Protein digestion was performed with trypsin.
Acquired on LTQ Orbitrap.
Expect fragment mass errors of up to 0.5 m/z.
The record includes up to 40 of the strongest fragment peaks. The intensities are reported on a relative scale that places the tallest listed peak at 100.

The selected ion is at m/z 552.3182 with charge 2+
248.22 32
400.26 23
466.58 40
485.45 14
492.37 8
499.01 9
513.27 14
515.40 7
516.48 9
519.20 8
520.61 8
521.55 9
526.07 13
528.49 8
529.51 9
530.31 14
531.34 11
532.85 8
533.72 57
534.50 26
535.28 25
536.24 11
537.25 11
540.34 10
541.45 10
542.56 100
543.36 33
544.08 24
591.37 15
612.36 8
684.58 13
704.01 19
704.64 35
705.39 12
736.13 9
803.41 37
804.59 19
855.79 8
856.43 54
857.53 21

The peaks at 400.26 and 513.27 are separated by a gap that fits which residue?
The step is 113.01; leucine or isoleucine (L/I) has residue mass 113.08 and matches it.

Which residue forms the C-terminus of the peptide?
Lysine [K].

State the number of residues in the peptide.
Number of residues: 10.

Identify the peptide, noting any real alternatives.
TAKVLVEDTK - very strong, 99%

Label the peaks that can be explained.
{"856.43": "b(8)", "466.58": "y(8)^2", "803.41": "y(7)", "704.64": "y(6)", "248.22": "y(2)", "400.26": "b(4)", "857.53": "b(8) M+1", "804.59": "y(7) M+1", "591.37": "y(5)", "513.27": "b(5)", "612.36": "b(6)", "492.37": "y(4)"}

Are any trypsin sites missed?
Yes; the enzyme missed 1, after K3.

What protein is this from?
Talin-1 (Tln1, P26039), residues 2022 to 2031.

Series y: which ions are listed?
y2, y4, y5, y6, y7 and y8.